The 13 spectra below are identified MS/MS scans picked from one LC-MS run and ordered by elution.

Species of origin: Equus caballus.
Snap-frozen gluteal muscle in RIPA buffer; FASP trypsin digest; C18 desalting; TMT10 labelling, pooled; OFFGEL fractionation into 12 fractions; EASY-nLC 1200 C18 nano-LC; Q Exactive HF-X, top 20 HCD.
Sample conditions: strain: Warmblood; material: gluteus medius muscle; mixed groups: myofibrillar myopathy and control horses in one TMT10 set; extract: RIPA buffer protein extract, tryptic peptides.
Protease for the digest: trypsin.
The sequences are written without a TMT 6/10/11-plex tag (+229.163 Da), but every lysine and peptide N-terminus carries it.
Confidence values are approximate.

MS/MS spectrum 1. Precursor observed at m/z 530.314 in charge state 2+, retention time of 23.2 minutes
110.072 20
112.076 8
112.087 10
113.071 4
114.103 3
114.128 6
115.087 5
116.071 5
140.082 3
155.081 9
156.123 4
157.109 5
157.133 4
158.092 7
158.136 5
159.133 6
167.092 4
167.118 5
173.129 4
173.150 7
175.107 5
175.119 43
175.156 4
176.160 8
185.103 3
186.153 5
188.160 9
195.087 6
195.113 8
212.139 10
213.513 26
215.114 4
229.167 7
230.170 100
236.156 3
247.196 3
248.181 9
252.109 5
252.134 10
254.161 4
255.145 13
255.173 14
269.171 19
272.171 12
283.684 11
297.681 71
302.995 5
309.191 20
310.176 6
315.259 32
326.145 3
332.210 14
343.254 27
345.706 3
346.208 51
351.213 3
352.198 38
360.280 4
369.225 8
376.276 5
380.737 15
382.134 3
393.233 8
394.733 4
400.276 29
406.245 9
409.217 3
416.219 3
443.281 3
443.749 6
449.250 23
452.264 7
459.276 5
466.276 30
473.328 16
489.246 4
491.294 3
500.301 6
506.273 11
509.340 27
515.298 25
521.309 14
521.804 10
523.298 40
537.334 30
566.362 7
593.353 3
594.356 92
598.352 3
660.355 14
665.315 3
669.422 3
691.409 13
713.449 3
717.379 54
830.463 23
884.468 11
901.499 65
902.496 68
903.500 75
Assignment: LGHGPPPR [confident]
Species: Equus caballus; Observed mass: 1058.613 Da
Marked peaks: 230.17 is whole tag, 594.36 is b4, 297.68 is b4++, 717.38 is y7, 346.21 is b5++, 175.12 is y1, 523.30 is y5, 352.20 is y3-NH3, 315.26 is a1, 466.28 is y4, 537.33 is b3, 400.28 is b2, 343.25 is b1, 509.34 is a3, 449.25 is y4-NH3, 110.07 is immonium H, 660.36 is y6, 521.31 is precursor-H2O++, 255.15 is y2-NH3, 691.41 is b5, 272.17 is y2, 506.27 is y5-NH3, 521.80 is precursor-NH3++, 112.09 is immonium R-NH3, 252.13 is internal GPP, 155.08 is internal GP, 369.23 is y3, 195.11 is internal PP, 566.36 is a4, 158.09 is y1-NH3, 195.09 is internal GH, 157.11 is y1-H2O, 252.11 is internal GHG, 167.12 is internal PP-CO, 254.16 is y2-H2O, 167.09 is internal GH-CO, 394.73 is b6++, 351.21 is y3-H2O

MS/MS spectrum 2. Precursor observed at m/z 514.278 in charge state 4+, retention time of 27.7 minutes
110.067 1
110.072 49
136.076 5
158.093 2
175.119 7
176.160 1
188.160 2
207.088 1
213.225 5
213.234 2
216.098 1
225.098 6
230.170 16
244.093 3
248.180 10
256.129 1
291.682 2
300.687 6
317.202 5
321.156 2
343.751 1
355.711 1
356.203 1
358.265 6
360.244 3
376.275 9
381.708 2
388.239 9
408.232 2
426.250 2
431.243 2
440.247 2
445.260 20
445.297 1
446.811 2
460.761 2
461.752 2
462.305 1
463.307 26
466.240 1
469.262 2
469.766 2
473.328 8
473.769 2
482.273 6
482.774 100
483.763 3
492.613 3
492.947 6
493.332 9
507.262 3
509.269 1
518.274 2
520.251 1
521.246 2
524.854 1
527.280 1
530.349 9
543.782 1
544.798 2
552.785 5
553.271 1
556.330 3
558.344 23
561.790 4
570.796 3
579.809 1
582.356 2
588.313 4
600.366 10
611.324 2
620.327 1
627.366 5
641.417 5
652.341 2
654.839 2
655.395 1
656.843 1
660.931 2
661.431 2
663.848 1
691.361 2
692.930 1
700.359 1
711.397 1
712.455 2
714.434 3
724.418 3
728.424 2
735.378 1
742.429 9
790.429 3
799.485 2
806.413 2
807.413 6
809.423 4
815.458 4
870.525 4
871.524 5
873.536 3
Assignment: SAGLPSHSSSVSQHSK [confident]
Observed mass: 2053.083 Da
Marked peaks: 110.07 is immonium H, 463.31 is y2, 558.34 is b4, 445.26 is b3, 230.17 is whole tag, 600.37 is y3, 376.28 is y1, 388.24 is b2, 742.43 is b6, 530.35 is a4, 358.27 is y1-H2O, 225.10 is internal SH, 300.69 is y3++, 317.20 is b1, 815.46 is y5, 561.79 is b10-H2O++, 588.31 is y9++, 483.76 is b8++, 724.42 is b6-H2O, 714.43 is a6, 360.24 is a2, 570.80 is b10++, 691.36 is y11-H2O++, 611.32 is b11-H2O++, 544.80 is y8++, 440.25 is b7++, 518.27 is b9-H2O++, 654.84 is b12-H2O++, 291.68 is y3-H2O++, 408.23 is y5++, 582.36 is y3-H2O, 431.24 is b7-H2O++, 728.42 is y4, 527.28 is b9++, 620.33 is b11++, 356.20 is y4-NH3++, 655.40 is b5, 656.84 is y10++, 445.30 is y2-H2O, 663.85 is b12++, 355.71 is y4-H2O++, 700.36 is y11++, 216.10 is internal SQ, 711.40 is y4-NH3, 207.09 is internal SH-H2O

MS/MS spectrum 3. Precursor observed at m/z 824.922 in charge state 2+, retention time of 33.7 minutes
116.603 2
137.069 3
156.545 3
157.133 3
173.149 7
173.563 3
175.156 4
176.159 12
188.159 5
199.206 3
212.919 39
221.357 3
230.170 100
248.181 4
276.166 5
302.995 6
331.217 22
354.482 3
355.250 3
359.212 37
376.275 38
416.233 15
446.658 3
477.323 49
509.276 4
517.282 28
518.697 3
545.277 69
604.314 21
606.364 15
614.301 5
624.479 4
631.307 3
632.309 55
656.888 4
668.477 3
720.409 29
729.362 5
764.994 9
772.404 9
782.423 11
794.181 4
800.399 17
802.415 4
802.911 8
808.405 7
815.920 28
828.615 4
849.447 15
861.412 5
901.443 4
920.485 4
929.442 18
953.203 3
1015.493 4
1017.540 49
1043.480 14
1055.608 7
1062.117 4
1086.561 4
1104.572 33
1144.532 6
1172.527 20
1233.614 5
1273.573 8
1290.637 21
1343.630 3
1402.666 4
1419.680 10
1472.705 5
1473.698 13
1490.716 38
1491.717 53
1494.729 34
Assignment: EGESPAENETK [confident]
Species: Equus caballus; Observed mass: 1647.829 Da
Marked peaks: 230.17 is whole tag, 545.28 is b3, 632.31 is b4, 1017.54 is y7, 477.32 is y2, 376.28 is y1, 359.21 is b1, 1104.57 is y8, 720.41 is y4, 815.92 is precursor-H2O++, 517.28 is a3, 331.22 is a1, 604.31 is a4, 1290.64 is y10, 1172.53 is b9, 929.44 is b7, 800.40 is b6, 606.36 is y3, 416.23 is b2, 849.45 is y5, 1043.48 is b8, 772.40 is a6, 1273.57 is b10, 1144.53 is a9, 729.36 is b5, 614.30 is b4-H2O, 1233.61 is y9, 1086.56 is y8-H2O, 920.49 is y6, 1015.49 is a8, 901.44 is a7, 509.28 is y7++

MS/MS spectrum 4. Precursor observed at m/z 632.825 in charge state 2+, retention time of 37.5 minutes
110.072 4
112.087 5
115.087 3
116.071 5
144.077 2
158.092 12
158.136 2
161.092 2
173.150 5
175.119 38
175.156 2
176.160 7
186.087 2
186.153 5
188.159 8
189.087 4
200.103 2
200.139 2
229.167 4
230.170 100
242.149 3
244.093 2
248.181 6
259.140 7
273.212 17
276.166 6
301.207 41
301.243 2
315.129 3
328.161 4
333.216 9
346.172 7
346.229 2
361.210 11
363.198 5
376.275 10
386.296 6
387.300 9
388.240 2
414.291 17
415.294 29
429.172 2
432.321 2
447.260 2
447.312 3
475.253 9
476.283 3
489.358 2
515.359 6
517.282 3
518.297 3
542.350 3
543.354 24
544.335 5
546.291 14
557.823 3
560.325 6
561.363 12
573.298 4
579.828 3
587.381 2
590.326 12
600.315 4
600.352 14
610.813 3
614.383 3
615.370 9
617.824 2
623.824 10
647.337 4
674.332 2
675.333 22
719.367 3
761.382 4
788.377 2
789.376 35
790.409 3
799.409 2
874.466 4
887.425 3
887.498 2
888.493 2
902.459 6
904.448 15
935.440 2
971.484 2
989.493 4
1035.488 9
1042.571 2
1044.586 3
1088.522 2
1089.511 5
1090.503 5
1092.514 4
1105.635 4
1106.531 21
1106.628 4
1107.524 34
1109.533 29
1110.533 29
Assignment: MNAENISTR [confident]
Species: Equus caballus; Observed mass: 1263.635 Da
Marked peaks: 230.17 is whole tag, 175.12 is y1, 789.38 is b5, 675.33 is b4, 904.45 is y8, 546.29 is b3, 590.33 is y5, 158.09 is y1-NH3, 361.21 is b1, 623.82 is precursor-H2O++, 475.25 is b2, 333.22 is a1, 259.14 is y2-NH3, 346.17 is y3-NH3, 902.46 is b6, 276.17 is y2, 112.09 is immonium R-NH3, 363.20 is y3, 647.34 is a4, 989.49 is b7, 573.30 is y5-NH3, 874.47 is a6, 761.38 is a5, 887.43 is y8-NH3, 476.28 is y4, 719.37 is y6, 518.30 is a3, 790.41 is y7, 315.13 is internal NAE, 429.17 is internal NAEN, 447.26 is a2, 971.48 is b7-H2O

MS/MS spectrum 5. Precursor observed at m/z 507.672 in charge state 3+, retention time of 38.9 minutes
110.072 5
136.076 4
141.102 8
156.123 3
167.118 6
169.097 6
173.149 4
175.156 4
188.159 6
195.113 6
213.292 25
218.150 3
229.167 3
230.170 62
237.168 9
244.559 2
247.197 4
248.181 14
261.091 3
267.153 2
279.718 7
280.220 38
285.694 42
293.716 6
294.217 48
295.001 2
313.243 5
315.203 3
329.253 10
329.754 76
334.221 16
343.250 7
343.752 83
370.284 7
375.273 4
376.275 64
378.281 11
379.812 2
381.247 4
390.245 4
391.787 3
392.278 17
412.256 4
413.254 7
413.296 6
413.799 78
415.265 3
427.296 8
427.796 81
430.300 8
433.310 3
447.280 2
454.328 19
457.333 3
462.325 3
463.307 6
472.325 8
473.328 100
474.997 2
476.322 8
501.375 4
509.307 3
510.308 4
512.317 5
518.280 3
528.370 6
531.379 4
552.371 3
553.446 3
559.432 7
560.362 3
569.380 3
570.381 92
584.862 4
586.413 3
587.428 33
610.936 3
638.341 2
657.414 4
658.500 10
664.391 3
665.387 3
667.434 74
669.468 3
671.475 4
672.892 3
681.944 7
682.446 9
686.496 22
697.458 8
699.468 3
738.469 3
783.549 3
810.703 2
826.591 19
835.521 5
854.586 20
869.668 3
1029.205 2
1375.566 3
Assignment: KVPAPPPK [confident]
Species: Equus caballus; Observed mass: 1519.994 Da
Marked peaks: 473.33 is y2, 570.38 is y3, 343.75 is b2++, 427.80 is b4++, 667.43 is y4, 376.28 is y1, 230.17 is whole tag, 294.22 is b1++, 285.69 is y3++, 587.43 is b1, 686.50 is b2, 854.59 is b4, 826.59 is a4, 392.28 is b3++, 334.22 is y4++, 658.50 is a2, 237.17 is y2++, 476.32 is b5++, 141.10 is internal PA-CO, 559.43 is a1, 167.12 is internal PP-CO, 169.10 is internal PA, 195.11 is internal PP, 835.52 is y6, 552.37 is y3-H2O, 783.55 is b3, 669.47 is b2-NH3, 738.47 is y5

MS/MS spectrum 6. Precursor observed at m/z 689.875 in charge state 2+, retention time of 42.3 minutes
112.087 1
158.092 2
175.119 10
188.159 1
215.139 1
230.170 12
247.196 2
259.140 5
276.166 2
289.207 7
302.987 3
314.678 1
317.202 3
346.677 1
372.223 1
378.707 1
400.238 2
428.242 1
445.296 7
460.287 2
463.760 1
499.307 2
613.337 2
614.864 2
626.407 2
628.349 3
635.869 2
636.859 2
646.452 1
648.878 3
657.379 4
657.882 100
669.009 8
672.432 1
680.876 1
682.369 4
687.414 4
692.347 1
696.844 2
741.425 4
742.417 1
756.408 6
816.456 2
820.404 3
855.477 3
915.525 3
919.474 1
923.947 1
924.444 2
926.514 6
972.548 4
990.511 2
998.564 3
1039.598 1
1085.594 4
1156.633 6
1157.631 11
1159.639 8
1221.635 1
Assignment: SM(+15.99)VEQVAITR [confident]
Species: Equus caballus; Observed mass: 1377.735 Da
Marked peaks: 657.88 is precursor-CH4SO++, 230.17 is whole tag, 175.12 is y1, 289.21 is a1, 756.41 is b5-CH4SO, 926.51 is b7-CH4SO, 259.14 is y2-NH3, 1085.59 is b8-H2O, 687.41 is y6, 820.40 is b5, 317.20 is b1, 998.56 is y9-CH4SO, 628.35 is b4-CH4SO, 855.48 is b6-CH4SO, 915.53 is y8, 400.24 is b2-CH4SO, 816.46 is y7, 990.51 is b7, 499.31 is b3-CH4SO, 276.17 is y2, 460.29 is y4, 158.09 is y1-NH3, 680.88 is precursor-H2O++, 919.47 is b6, 372.22 is y3-NH3, 1039.60 is b8-CH4SO, 112.09 is immonium R-NH3, 692.35 is b4

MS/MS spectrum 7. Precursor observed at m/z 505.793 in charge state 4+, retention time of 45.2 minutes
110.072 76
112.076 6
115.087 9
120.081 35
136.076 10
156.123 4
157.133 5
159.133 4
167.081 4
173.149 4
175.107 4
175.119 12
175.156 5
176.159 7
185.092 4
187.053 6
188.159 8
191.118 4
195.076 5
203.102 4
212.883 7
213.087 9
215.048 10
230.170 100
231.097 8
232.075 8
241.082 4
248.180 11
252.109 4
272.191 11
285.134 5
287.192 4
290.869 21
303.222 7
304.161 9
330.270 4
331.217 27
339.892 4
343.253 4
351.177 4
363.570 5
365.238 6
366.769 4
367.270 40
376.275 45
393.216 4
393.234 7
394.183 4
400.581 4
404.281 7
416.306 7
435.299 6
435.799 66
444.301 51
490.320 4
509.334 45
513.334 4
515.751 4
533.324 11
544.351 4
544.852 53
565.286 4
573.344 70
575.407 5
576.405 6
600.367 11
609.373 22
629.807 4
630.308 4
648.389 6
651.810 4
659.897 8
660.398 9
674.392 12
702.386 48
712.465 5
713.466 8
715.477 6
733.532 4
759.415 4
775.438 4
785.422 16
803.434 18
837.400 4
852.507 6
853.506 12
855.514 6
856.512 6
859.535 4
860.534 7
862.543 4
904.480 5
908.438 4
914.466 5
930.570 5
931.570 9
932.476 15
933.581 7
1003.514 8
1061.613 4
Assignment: TLEETEAFHKK [confident]
Species: Equus caballus; Observed mass: 2019.143 Da
Marked peaks: 230.17 is whole tag, 110.07 is immonium H, 573.34 is b3, 435.80 is y3++, 544.85 is y5++, 444.30 is b2, 702.39 is b4, 376.28 is y1, 509.33 is y4++, 367.27 is y2++, 120.08 is immonium F, 331.22 is b1, 609.37 is y6++, 290.87 is y3+++, 803.43 is b5, 785.42 is b5-H2O, 932.48 is b6, 674.39 is a4, 600.37 is y6-H2O++, 213.09 is internal ET-H2O, 660.40 is y7++ iso1, 1003.51 is b7, 231.10 is internal ET, 659.90 is y7++, 303.22 is a1, 416.31 is a2, 363.57 is y5+++, 914.47 is b6-H2O, 285.13 is internal FH, 904.48 is a6, 203.10 is internal ET-CO, 733.53 is y2, 775.44 is a5, 339.89 is y4+++

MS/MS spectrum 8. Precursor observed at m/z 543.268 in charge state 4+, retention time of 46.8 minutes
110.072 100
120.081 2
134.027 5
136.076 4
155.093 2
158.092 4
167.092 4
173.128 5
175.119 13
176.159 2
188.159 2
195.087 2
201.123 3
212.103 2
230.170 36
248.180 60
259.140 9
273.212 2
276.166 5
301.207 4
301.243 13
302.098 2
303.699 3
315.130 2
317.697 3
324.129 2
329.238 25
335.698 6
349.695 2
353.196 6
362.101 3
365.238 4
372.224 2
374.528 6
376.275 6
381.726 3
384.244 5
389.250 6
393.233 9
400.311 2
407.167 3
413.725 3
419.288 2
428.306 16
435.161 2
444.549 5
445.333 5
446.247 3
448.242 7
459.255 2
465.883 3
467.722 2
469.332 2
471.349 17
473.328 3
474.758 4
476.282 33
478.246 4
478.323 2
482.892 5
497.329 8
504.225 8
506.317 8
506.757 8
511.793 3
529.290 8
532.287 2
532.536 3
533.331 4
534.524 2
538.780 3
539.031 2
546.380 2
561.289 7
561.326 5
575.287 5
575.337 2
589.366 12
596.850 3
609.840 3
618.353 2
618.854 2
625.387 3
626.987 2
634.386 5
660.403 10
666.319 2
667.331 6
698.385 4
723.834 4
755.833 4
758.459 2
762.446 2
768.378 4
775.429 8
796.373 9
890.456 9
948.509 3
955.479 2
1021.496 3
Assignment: AM(+15.99)LHQEGHMDDALSLTR [confident]
Observed mass: 2169.043 Da
Marked peaks: 110.07 is immonium H, 230.17 is whole tag, 476.28 is y4, 175.12 is y1, 589.37 is y5, 660.40 is y6, 796.37 is y14-H2O++, 259.14 is y2-NH3, 890.46 is y8, 497.33 is b3-CH4SO, 504.23 is b11+++, 775.43 is y7, 506.76 is b7++, 448.24 is b2, 389.25 is y3, 384.24 is b2-CH4SO, 575.29 is b8++, 634.39 is b4-CH4SO, 561.33 is b3, 276.17 is y2, 173.13 is internal LS-CO, 158.09 is y1-NH3, 301.21 is b1, 167.09 is internal GH-CO, 478.25 is b6++, 755.83 is b11++, 698.39 is b4, 533.33 is a3, 948.51 is b7-CH4SO, 1021.50 is y9, 413.73 is b5++, 465.88 is b10+++, 201.12 is internal LS, 362.10 is internal MDD, 349.70 is b4++, 324.13 is internal EGH, 762.45 is b5-CH4SO, 955.48 is b6, 459.26 is y4-NH3, 372.22 is y3-NH3, 195.09 is internal GH, 302.10 is internal DDA, 315.13 is internal QEG, 273.21 is a1

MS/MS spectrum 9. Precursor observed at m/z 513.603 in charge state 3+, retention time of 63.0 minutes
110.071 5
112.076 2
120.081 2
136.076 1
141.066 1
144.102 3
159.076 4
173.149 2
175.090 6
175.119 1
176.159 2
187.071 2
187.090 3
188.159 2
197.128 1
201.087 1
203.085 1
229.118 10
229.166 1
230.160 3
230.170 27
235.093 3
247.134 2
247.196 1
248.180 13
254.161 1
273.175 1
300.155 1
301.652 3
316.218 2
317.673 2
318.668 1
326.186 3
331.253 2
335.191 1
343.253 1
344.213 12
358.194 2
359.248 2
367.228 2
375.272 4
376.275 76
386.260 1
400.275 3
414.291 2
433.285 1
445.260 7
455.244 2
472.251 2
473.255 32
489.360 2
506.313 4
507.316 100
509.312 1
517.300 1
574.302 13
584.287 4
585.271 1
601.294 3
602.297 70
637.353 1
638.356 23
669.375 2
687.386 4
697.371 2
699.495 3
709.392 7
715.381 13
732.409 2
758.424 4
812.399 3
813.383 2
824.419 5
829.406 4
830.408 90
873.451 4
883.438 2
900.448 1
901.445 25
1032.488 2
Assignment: NEELDAMMK [confident]
Species: Equus caballus; Observed mass: 1537.787 Da
Marked peaks: 507.32 is y2, 830.41 is b5, 376.28 is y1, 602.30 is b3, 473.26 is b2, 230.17 is whole tag, 901.45 is b6, 638.36 is y3, 715.38 is b4, 574.30 is a3, 344.21 is b1, 229.12 is internal LD, 445.26 is a2, 709.39 is y4, 175.09 is internal AM-CO, 824.42 is y5, 584.29 is b3-H2O, 873.45 is a6, 687.39 is a4, 159.08 is internal DA-CO, 812.40 is b5-H2O, 187.07 is internal DA, 697.37 is b4-H2O, 813.38 is b5-NH3, 1032.49 is b7, 316.22 is a1, 883.44 is b6-H2O, 455.24 is b2-H2O, 359.25 is y1-NH3, 254.16 is y2++, 203.09 is internal AM, 585.27 is b3-NH3, 300.16 is internal LDA

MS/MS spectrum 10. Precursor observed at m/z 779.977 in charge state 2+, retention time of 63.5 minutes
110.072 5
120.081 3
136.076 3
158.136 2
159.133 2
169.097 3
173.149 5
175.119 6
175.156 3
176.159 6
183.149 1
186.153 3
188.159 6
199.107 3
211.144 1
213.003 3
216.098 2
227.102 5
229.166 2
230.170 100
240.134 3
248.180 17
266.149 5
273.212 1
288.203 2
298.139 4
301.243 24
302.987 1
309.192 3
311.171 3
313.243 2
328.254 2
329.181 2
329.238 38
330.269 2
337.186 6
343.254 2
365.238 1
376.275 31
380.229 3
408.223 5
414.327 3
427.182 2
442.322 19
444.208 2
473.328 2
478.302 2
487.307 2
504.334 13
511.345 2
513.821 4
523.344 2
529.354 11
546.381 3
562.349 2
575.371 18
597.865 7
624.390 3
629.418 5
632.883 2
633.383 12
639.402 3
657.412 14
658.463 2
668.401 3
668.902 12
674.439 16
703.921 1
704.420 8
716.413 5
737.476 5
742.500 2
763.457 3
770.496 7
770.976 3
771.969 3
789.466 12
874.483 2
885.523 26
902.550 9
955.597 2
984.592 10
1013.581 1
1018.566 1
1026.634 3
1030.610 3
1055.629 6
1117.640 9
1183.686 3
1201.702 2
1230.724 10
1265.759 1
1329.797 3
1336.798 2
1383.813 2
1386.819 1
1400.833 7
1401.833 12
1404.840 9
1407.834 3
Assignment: VLSQIDVAQK [confident]
Species: Equus caballus; Observed mass: 1557.939 Da
Marked peaks: 230.17 is whole tag, 329.24 is b1, 376.28 is y1, 885.52 is b6, 301.24 is a1, 442.32 is b2, 575.37 is y3, 674.44 is y4, 657.41 is b4, 504.33 is y2, 789.47 is y5, 529.35 is b3, 1230.72 is y9, 984.59 is b7, 902.55 is y6, 1117.64 is y8, 770.50 is b5, 1055.63 is b8, 629.42 is a4, 1030.61 is y7, 311.17 is internal LSQ-H2O, 639.40 is b4-H2O, 1183.69 is b9, 414.33 is a2, 770.98 is precursor-H2O++, 329.18 is internal LSQ, 487.31 is y2-NH3, 216.10 is internal SQ, 742.50 is a5, 511.35 is b3-H2O, 444.21 is internal SQID, 1013.58 is y7-NH3

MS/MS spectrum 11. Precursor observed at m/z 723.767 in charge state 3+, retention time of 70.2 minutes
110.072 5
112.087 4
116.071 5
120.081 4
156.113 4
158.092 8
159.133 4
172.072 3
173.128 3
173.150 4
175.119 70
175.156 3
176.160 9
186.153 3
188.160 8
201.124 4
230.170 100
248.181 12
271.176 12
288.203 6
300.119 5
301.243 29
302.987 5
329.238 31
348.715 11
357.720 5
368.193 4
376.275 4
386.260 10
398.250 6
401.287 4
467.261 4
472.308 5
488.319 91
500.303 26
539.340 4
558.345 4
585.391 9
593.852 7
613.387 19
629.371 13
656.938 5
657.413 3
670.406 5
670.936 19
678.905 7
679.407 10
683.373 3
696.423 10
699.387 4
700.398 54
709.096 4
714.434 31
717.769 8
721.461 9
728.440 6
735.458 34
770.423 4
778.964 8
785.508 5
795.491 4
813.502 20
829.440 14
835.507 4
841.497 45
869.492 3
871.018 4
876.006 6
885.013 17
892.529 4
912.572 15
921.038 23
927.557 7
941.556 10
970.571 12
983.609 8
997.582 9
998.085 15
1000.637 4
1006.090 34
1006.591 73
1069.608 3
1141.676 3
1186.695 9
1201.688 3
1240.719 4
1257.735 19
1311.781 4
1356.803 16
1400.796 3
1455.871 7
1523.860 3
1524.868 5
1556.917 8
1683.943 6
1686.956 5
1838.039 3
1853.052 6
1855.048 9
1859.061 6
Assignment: VGNLTVVAKEPDSILR [confident]
Observed mass: 2168.279 Da
Marked peaks: 230.17 is whole tag, 488.32 is y4, 175.12 is y1, 700.40 is y6, 841.50 is b12++, 735.46 is b10++, 329.24 is b1, 714.43 is b5, 301.24 is a1, 500.30 is b3, 921.04 is y15++, 813.50 is b6, 613.39 is b4, 670.94 is b9++, 1257.74 is y9, 885.01 is b13++, 1356.80 is y10, 912.57 is b7, 829.44 is y7, 629.37 is y9++, 271.18 is y2-NH3, 696.42 is b5-H2O, 941.56 is b14++, 386.26 is b2, 679.41 is y10++ iso1, 585.39 is a4, 1186.70 is y8, 778.96 is y12++, 717.77 is precursor-H2O+++, 158.09 is y1-NH3, 1556.92 is y12, 983.61 is b8, 1455.87 is y11, 593.85 is y8++, 678.91 is y10++, 876.01 is b13-H2O++, 288.20 is y2, 728.44 is y11++, 300.12 is internal PDS, 785.51 is a6, 472.31 is a3, 892.53 is y14++, 558.35 is internal AKE, 201.12 is internal TV, 112.09 is immonium R-NH3, 401.29 is y3, 835.51 is y13++, 699.39 is internal KEPD, 1240.72 is y9-NH3, 795.49 is b6-H2O, 172.07 is internal GN, 683.37 is y6-NH3, 657.41 is internal VAKE, 173.13 is internal TV-CO

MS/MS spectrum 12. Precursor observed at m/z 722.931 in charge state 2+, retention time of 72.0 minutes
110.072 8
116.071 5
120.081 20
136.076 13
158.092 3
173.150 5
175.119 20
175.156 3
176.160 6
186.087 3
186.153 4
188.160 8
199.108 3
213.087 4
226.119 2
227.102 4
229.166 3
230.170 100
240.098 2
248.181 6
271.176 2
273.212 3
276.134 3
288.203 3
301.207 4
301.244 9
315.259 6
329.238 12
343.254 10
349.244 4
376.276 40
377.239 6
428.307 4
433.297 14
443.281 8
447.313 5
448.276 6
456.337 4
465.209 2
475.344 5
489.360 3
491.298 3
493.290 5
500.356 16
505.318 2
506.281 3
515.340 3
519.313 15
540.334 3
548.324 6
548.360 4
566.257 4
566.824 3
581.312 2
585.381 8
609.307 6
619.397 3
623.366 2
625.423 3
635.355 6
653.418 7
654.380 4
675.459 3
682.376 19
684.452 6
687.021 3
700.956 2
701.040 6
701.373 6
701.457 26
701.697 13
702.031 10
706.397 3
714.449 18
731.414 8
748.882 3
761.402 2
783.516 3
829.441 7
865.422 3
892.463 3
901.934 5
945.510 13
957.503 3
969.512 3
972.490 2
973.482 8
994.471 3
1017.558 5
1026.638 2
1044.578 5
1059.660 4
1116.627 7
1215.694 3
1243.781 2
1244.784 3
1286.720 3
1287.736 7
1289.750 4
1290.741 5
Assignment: VVSTDVDVILR [confident]
Observed mass: 1443.847 Da
Marked peaks: 230.17 is whole tag, 175.12 is y1, 714.45 is y6, 500.36 is y4, 945.51 is b7, 329.24 is b1, 301.24 is a1, 731.41 is b5, 1116.63 is y10, 1017.56 is y9, 1044.58 is b8, 428.31 is b2, 515.34 is b3, 158.09 is y1-NH3, 288.20 is y2, 271.18 is y2-NH3

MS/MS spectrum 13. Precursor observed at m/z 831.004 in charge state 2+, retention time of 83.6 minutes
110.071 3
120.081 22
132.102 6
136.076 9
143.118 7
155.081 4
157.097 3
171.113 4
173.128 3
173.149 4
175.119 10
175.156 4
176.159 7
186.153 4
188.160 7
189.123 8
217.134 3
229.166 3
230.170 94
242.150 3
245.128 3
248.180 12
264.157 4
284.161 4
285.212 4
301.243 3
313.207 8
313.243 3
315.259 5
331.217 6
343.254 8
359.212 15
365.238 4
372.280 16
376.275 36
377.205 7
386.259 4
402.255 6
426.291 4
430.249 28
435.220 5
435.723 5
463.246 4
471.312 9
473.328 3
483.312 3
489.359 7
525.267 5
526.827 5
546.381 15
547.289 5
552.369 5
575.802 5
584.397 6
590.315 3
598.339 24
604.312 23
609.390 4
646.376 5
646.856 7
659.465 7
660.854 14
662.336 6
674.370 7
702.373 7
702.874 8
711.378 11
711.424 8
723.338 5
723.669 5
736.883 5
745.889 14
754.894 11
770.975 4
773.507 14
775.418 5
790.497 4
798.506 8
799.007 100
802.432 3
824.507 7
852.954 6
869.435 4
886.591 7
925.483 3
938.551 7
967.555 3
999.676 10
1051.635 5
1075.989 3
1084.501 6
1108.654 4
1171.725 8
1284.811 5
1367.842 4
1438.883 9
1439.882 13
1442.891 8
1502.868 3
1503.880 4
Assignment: M(+15.99)IGDIINLGLK [probable]
Species: Equus caballus; Observed mass: 1659.993 Da
Marked peaks: 799.01 is precursor-CH4SO++, 230.17 is whole tag, 376.28 is y1, 598.34 is b4-CH4SO, 546.38 is y3, 773.51 is y5, 999.68 is y7, 1171.73 is y9, 711.42 is b5-CH4SO, 824.51 is b6-CH4SO, 886.59 is y6, 489.36 is y2, 377.21 is b1, 659.47 is y4, 938.55 is b7-CH4SO, 662.34 is b4, 1051.64 is b8-CH4SO, 775.42 is b5, 1284.81 is y10, 426.29 is b2-CH4SO, 1108.65 is b9-CH4SO, 483.31 is b3-CH4SO